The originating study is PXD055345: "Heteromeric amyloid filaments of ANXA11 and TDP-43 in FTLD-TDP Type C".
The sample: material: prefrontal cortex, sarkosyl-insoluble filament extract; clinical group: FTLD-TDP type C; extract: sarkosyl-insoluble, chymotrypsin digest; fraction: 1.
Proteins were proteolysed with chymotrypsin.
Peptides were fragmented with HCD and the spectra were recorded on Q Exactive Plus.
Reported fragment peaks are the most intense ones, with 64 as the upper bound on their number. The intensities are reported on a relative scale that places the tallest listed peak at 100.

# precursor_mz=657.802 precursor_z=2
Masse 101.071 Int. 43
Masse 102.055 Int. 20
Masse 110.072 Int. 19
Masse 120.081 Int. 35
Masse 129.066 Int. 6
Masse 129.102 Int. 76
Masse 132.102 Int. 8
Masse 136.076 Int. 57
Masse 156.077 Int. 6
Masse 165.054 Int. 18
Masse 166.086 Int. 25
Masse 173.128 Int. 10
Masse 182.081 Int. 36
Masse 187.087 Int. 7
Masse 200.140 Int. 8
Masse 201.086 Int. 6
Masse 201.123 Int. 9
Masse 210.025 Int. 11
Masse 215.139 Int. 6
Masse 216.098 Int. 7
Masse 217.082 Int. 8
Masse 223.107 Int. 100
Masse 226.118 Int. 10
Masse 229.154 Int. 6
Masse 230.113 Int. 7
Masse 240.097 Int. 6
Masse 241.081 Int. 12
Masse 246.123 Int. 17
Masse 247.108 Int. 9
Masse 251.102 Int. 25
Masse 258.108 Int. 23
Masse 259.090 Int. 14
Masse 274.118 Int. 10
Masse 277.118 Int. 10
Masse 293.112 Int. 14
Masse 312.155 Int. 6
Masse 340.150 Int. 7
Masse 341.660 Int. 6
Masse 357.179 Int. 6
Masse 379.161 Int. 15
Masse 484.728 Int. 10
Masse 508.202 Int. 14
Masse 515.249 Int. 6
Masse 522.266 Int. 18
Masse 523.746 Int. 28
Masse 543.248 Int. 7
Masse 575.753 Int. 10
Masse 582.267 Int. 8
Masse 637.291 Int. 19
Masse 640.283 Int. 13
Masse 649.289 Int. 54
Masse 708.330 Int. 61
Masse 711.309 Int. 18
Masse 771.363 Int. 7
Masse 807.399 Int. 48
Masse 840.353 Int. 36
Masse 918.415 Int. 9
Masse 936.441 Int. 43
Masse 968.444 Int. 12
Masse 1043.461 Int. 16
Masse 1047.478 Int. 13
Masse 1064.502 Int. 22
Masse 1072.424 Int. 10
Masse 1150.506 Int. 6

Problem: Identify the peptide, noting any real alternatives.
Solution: SYQEVADRAEF
P(correct): 99%

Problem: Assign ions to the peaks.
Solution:
y1 166.086
y4 522.266
y5 637.291
y6 708.330
y7 807.399
y8 936.441
y9 1064.502
b2 251.102
b3 379.161
b4 508.202
y2-H2O 277.118
y9-NH3 1047.478
y9-H2O^2+ 523.746
a2 223.107
prec-NH3^2+ 649.289
internal-AE 201.086
internal-QE-CO 230.113
internal-QE-H2O 240.097
internal-QE 258.108
internal-QEV 357.179
Q immonium 101.071
E immonium 102.055
F immonium 120.081
Y immonium 136.076

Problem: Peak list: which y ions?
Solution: y1, y4, y5, y6, y7, y8 and y9.

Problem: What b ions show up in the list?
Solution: b2, b3 and b4.